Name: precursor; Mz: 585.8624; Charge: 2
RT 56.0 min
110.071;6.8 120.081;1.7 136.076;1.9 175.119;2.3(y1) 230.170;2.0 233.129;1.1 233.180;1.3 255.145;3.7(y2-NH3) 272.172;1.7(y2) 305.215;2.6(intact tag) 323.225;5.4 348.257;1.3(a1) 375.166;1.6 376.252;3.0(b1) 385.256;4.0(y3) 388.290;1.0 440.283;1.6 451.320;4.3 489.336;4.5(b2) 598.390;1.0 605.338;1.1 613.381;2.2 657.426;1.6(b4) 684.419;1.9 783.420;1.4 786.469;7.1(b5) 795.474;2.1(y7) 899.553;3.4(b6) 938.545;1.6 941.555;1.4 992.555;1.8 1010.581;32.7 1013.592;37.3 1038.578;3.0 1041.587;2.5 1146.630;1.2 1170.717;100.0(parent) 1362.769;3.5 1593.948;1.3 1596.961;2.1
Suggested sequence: (+304.21)-ALPAELPR
Posterior probability: 0.90
Mass error: +0.8 ppm
Explained intensity: 52%
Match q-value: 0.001
Measured neutral mass: 1169.710 Da
Residues the ladder does not order: P3-A4

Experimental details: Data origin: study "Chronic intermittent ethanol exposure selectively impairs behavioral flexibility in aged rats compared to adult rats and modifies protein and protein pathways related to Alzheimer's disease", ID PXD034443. The biological source of the sample is Rattus norvegicus. Sample conditions: material: hippocampus; time: aged (70 weeks old at start); tmt mix: ethanol gavage and water gavage rats; fraction: 2. The digest was prepared with trypsin. The measurements were made on Q Exactive HF.